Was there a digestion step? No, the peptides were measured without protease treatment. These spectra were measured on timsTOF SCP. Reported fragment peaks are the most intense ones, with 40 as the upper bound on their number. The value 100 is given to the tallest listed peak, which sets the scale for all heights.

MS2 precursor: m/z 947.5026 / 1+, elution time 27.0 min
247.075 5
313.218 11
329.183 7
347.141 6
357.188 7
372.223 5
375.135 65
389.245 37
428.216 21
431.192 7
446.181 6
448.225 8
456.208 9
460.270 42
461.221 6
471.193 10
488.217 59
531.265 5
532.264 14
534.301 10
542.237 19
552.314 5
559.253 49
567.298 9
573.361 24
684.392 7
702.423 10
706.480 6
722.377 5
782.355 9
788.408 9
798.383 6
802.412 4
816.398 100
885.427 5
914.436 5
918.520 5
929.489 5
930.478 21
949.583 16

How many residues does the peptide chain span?
A total of 8 residues.

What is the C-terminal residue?
L/I, that is, leucine or isoleucine.

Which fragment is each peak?
ion	m/z
y3	389.245
y4	460.270
y5	573.361
b2	247.075
b3	375.135
b4	488.217
b5	559.253
b7	816.398
y6-NH3	684.392
b4-NH3	471.193
b5-NH3	542.237
b7-H2O	798.383
a3	347.141
a5	531.265
a7	788.408
precursor-H2O	929.489
precursor-NH3	930.478
internal LAK	313.218
internal AKE	329.183
internal DQLA	428.216

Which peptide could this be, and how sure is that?
#1 MDQLAKEL, 99%

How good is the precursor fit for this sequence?
Calculation gives m/z 947.4866, hence an error of +16.8 ppm.

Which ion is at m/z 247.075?
The identity of the m/z 247.075 peak is b2: the first 2 residues (MD), charge 1+.